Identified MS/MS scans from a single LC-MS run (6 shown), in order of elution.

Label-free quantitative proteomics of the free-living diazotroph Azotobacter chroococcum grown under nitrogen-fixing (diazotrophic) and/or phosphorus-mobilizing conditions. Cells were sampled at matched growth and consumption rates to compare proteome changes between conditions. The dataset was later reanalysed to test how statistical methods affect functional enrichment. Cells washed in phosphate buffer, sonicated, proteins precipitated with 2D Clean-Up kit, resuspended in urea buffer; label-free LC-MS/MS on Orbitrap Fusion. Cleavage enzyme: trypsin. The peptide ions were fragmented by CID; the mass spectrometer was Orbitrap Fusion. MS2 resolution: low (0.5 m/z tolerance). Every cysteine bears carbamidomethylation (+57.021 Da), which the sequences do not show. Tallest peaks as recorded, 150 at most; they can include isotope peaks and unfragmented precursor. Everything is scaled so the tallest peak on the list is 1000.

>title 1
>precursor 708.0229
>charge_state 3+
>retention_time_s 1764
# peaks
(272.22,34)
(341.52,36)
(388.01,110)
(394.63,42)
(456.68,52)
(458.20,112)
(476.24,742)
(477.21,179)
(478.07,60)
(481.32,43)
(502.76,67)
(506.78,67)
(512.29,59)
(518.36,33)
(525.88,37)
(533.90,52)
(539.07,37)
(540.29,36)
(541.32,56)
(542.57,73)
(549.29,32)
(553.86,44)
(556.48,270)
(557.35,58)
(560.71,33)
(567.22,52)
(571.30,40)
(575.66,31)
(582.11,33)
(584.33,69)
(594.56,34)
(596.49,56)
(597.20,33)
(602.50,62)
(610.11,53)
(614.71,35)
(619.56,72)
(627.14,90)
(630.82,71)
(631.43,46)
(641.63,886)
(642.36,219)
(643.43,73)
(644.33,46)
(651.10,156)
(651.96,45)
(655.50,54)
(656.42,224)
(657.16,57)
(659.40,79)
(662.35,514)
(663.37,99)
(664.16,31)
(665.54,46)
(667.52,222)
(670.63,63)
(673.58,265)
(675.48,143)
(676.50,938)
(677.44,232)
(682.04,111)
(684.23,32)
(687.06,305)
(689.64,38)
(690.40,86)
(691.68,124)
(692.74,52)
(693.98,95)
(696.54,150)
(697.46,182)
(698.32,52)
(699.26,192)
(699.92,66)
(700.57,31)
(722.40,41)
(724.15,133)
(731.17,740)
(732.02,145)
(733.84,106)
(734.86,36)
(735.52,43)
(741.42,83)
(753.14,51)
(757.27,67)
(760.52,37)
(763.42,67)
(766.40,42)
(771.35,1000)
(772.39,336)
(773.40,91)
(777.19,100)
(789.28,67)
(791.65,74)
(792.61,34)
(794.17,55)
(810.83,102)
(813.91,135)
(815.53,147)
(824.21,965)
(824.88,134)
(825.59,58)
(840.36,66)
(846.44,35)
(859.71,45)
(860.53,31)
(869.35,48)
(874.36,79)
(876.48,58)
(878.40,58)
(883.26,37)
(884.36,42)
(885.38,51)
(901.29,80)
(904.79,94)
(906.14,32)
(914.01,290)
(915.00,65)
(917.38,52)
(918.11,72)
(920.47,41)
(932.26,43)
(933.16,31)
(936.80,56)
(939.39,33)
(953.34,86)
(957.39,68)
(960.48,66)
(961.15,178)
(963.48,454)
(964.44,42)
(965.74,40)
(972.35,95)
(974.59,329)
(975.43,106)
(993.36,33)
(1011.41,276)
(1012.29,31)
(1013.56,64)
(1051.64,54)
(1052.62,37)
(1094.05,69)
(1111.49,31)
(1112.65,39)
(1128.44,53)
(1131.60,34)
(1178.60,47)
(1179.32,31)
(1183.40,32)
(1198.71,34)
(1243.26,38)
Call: AEAIRDDLARPHDADATER - 99%
Modified residues: none
Error: +12.7 ppm
Precursor neutral mass: 2121.047 Da
Fragment matches: 476.24 y4, 662.35 y6, 777.19 y7, 1011.41 y9, 676.50 y12^2, 733.84 y13^2, 641.63 y17^3, 272.22 b3, 541.32 b5, 656.42 b6, 771.35 b7, 884.36 b8, 1111.49 b10, 556.48 b10^2, 673.58 b12^2, 731.17 b13^2, 824.21 b15^2, 974.59 b18^2, 667.52 y12-H2O^2, 458.20 y4-H2O or y8^2, 477.21 y4 M+1, 663.37 y6 M+1, 772.39 b7 M+1, 1012.29 y9 M+1

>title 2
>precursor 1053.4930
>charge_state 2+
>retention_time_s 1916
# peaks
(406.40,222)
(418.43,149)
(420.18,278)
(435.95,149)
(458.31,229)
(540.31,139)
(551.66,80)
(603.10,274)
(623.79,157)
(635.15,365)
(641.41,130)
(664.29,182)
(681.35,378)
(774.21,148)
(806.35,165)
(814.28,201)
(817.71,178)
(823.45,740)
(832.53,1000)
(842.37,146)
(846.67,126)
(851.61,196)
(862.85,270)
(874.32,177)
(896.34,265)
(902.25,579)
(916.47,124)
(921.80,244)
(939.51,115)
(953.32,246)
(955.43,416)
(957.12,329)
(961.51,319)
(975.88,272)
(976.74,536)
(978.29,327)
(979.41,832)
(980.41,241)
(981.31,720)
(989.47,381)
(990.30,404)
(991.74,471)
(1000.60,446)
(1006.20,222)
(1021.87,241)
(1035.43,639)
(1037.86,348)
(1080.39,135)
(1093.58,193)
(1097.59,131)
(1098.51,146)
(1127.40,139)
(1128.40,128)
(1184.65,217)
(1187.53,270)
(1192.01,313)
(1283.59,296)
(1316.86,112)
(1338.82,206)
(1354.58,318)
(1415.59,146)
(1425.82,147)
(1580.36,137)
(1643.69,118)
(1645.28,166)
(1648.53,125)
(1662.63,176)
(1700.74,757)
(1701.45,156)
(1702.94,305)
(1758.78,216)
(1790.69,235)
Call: GKLQCANFAHGVAACDGSDK - 90%
Modified residues: only the fixed ones
Error: +14.0 ppm
Precursor neutral mass: 2104.971 Da
Fragment matches: 406.40 y4, 681.35 y6, 823.45 y8, 979.41 y10, 1187.53 y12, 990.30 b9, 1127.40 b10, 1184.65 b11, 1283.59 b12, 1354.58 b13, 1425.82 b14, 1700.74 b16, 664.29 y6-NH3, 806.35 y8-NH3, 1098.51 y11-H2O, 1662.63 y16-NH3, 1790.69 y17-NH3, 641.41 b6-NH3, 902.25 b8-NH3, 980.41 y10 M+1

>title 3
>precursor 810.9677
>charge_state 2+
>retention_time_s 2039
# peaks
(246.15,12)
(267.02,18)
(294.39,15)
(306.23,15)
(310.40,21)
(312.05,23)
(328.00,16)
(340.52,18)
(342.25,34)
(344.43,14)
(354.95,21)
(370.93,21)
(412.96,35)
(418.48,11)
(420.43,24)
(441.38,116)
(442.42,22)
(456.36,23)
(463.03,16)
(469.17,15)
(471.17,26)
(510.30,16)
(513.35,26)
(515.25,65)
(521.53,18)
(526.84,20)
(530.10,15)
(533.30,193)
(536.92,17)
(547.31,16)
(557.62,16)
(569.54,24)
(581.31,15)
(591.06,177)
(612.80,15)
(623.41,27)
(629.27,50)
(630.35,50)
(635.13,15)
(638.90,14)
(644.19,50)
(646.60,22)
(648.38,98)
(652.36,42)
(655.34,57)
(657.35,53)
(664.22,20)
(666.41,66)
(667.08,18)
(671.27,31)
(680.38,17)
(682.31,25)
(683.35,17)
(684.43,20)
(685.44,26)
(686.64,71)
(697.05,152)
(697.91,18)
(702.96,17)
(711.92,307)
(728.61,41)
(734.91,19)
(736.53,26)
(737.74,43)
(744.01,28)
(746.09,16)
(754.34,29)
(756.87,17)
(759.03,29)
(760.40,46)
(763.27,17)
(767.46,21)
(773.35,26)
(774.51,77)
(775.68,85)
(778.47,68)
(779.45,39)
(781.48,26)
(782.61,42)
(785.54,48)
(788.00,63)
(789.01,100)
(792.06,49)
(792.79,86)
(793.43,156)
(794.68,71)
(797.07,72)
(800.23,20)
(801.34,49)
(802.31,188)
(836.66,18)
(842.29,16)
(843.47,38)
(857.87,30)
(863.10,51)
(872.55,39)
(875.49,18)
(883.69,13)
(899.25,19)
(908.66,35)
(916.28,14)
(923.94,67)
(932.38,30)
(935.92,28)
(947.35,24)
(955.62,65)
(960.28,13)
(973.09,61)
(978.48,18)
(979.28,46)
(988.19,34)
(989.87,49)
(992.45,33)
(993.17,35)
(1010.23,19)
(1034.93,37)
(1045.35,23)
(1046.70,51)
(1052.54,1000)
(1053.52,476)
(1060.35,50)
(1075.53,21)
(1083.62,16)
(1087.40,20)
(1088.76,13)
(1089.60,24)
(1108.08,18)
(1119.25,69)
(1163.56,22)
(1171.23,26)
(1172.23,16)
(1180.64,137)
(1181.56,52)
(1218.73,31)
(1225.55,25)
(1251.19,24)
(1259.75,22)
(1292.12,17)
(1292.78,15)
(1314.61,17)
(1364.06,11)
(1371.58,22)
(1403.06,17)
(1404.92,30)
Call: VVLEKPIGHDLASSR - 99%
Modified residues: none
Error: +13.2 ppm
Precursor neutral mass: 1619.921 Da
Fragment matches: 533.30 y5, 1052.54 y10, 1180.64 y11, 591.06 y11^2, 711.92 y13^2, 441.38 b4, 666.41 b6, 515.25 y5-H2O, 767.46 y7-H2O, 648.38 y6 or b6-H2O, 442.42 b4 M+1, 1053.52 y10 M+1, 1181.56 y11 M+1

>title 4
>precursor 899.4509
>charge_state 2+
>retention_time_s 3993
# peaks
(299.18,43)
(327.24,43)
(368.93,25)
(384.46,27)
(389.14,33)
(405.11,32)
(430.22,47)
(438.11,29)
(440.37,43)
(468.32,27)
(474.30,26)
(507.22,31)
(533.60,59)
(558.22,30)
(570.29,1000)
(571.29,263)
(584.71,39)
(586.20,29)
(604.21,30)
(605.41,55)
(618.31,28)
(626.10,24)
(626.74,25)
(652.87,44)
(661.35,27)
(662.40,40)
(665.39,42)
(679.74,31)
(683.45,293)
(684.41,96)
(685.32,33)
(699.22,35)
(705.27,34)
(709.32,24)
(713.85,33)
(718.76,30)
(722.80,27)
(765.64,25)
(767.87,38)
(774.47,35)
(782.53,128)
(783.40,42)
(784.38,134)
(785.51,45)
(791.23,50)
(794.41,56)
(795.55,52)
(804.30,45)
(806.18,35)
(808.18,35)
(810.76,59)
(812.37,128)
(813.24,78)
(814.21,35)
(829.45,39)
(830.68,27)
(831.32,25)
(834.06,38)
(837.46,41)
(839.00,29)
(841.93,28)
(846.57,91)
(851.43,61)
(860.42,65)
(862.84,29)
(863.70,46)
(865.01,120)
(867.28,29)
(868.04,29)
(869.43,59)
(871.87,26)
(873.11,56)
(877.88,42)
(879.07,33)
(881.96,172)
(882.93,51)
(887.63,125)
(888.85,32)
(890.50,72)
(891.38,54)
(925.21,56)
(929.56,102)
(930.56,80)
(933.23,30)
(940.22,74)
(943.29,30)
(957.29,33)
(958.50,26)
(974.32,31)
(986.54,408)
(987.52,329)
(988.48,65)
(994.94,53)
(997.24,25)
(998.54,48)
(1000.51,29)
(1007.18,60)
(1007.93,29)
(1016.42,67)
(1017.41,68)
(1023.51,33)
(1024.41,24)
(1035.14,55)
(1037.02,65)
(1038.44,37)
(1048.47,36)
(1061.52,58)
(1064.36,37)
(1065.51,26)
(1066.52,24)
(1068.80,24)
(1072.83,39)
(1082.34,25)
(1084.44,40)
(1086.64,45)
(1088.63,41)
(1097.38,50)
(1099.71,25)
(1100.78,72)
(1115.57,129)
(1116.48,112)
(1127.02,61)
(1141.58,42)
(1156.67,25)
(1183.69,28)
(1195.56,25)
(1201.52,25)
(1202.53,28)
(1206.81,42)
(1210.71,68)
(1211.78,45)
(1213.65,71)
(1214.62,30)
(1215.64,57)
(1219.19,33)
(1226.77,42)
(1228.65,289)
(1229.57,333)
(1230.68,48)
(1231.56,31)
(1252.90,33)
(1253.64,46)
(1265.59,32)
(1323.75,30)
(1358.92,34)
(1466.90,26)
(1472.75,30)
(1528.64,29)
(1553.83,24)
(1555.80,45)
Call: YYEEGGIGFVIPDNPK - 99%
Modified residues: none
Error: +14.0 ppm
Precursor neutral mass: 1796.887 Da
Fragment matches: 570.29 y5, 683.45 y6, 782.53 y7, 929.56 y8, 986.54 y9, 1099.71 y10, 1156.67 y11, 1213.65 y12, 327.24 b2, 699.22 b6, 812.37 b7, 869.43 b8, 1016.42 b9, 1115.57 b10, 1228.65 b11, 665.39 y6-H2O, 794.41 b7-H2O, 851.43 b8-H2O, 998.54 b9-H2O, 1210.71 b11-H2O, 299.18 a2, 784.38 a7, 571.29 y5 M+1, 684.41 y6 M+1, 783.40 y7 M+1, 813.24 b7 M+1, 1116.48 b10 M+1, 1211.78 b11-H2O M+1, 1214.62 y12 M+1

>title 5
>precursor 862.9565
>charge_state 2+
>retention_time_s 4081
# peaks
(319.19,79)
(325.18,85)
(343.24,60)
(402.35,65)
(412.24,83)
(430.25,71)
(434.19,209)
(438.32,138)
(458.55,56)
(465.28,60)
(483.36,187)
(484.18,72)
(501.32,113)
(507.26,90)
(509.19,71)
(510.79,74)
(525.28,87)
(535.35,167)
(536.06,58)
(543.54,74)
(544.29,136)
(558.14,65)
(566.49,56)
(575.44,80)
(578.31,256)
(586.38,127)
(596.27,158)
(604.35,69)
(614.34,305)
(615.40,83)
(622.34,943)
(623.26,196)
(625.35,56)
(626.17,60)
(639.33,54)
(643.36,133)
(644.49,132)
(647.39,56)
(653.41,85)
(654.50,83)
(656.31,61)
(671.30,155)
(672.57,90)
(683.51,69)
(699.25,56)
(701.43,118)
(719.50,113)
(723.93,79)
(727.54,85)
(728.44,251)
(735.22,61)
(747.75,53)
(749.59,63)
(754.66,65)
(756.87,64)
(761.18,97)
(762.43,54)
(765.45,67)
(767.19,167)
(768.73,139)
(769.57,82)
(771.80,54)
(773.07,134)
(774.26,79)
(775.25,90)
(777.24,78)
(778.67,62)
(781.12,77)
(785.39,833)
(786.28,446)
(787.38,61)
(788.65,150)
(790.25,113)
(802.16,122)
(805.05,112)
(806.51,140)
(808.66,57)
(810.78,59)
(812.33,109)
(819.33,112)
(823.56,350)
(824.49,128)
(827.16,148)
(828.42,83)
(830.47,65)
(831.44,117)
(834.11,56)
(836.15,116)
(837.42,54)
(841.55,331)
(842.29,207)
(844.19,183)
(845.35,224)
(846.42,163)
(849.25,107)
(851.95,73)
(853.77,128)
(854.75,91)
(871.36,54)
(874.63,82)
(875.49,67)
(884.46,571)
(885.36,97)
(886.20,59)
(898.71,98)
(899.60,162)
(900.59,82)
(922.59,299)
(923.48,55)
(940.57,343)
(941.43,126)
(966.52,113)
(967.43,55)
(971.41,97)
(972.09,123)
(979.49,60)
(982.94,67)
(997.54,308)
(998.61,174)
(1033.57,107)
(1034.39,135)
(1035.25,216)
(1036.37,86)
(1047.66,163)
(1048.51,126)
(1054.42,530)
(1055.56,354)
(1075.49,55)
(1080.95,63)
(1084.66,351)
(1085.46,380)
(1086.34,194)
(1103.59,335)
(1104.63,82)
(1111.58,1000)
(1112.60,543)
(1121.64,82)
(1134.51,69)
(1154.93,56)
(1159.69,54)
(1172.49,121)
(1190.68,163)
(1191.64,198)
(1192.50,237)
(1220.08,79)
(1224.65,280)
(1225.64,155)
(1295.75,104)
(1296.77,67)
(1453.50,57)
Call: ASSLAALGGLVYSTDSGR - 99%
Modified residues: none
Error: +14.1 ppm
Precursor neutral mass: 1723.898 Da
Fragment matches: 319.19 y3, 434.19 y4, 535.35 y5, 622.34 y6, 785.39 y7, 884.46 y8, 997.54 y9, 1054.42 y10, 1111.58 y11, 1224.65 y12, 1295.75 y13, 430.25 b5, 501.32 b6, 614.34 b7, 671.30 b8, 728.44 b9, 841.55 b10, 940.57 b11, 1103.59 b12, 1190.68 b13, 604.35 y6-H2O, 979.49 y9-H2O, 412.24 b5-H2O, 483.36 b6-H2O, 653.41 b8-H2O, 823.56 b10-H2O, 922.59 b11-H2O, 402.35 a5, 586.38 a7, 643.36 a8, 484.18 b6-H2O M+1, 615.40 b7 M+1, 623.26 y6 M+1, 786.28 y7 M+1, 824.49 b10-H2O M+1, 885.36 y8 M+1, 923.48 b11-H2O M+1, 941.43 b11 M+1, 998.61 y9 M+1, 1055.56 y10 M+1, 1104.63 b12 M+1, 1112.60 y11 M+1, 1225.64 y12 M+1, 1296.77 y13 M+1

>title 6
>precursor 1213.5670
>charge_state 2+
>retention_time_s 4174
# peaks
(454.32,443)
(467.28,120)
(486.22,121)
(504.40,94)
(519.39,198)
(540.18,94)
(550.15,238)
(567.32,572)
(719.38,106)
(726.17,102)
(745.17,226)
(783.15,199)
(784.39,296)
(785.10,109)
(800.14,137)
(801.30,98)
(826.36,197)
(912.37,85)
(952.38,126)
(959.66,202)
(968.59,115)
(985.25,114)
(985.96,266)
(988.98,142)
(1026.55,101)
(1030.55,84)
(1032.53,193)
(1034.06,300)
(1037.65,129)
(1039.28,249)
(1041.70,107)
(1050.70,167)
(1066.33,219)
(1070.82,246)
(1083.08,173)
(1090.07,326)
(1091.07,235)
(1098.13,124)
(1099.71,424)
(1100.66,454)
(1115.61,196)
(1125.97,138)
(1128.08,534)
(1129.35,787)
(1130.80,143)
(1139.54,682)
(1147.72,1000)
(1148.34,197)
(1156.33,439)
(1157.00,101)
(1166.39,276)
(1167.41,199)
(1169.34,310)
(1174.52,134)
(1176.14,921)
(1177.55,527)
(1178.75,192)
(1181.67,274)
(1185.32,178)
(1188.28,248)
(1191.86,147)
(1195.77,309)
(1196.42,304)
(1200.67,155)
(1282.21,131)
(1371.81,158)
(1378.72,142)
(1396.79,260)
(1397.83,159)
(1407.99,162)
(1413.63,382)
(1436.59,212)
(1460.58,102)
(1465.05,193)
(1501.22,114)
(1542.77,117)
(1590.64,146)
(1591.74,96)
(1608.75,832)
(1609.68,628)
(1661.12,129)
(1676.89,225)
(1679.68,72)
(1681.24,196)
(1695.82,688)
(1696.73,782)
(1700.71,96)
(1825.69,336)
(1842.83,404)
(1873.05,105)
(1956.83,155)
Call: QVDQLFSPDGYYTEGPYYQR - 99%
Modified residues: none
Error: +13.7 ppm
Precursor neutral mass: 2425.119 Da
Fragment matches: 912.37 y7, 1396.79 y11, 1608.75 y13, 1695.82 y14, 1842.83 y15, 1030.55 b9, 1413.63 b12, 1700.71 b15, 454.32 b4-NH3, 567.32 b5-NH3, 1397.83 y11 M+1, 1609.68 y13 M+1, 1696.73 y14 M+1